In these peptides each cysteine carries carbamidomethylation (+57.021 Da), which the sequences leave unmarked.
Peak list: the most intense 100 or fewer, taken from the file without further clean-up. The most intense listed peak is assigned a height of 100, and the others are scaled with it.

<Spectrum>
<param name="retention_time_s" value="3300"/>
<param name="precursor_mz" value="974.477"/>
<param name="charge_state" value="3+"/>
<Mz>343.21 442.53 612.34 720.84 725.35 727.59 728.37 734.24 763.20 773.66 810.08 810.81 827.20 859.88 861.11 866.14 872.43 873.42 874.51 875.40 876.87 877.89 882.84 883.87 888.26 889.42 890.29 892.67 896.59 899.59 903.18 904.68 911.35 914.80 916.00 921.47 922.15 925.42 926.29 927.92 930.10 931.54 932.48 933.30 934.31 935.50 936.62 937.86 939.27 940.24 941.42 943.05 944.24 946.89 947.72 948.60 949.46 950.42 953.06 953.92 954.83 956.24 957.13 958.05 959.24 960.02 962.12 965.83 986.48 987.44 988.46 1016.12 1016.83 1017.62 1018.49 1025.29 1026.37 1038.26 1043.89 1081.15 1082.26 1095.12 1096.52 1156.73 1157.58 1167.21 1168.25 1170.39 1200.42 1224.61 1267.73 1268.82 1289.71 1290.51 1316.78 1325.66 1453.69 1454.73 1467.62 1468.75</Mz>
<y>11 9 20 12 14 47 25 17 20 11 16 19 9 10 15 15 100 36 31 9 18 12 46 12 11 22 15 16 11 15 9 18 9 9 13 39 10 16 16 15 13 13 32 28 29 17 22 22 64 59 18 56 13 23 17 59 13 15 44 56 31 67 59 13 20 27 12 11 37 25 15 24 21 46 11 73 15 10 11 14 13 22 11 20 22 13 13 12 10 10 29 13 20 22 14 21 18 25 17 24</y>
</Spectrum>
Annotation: y3 (343.21); y6 (612.34); y14^2 (727.59); b17^2 (734.24); y15^2 (763.20); y8 (872.43); y8 13C (873.42); b20^2 (882.84); b11 (888.26); y18^2 (904.68); b21^2 (911.35); y9 (986.48); y9 13C (987.44); b23^2 (1025.29); y21^2 (1081.15); y11 (1156.73); y23^2 (1167.21); b14 (1170.39); b28^2 (1289.71); y14 (1453.69); b17 (1467.62)
Leading candidate: AGGSNGGSGN(deam)KPQGPEAPAEGLNPYGLVAPR via the M+1 peak
Match probability: 60%
Could also be: AGGSN(deam)GGSGNKPQGPEAPAEGLN(deam)PYGLVAPR, probability 25%

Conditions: The digesting enzyme was trypsin. Acquired with CID fragmentation. Fragment tolerance: 0.5 m/z.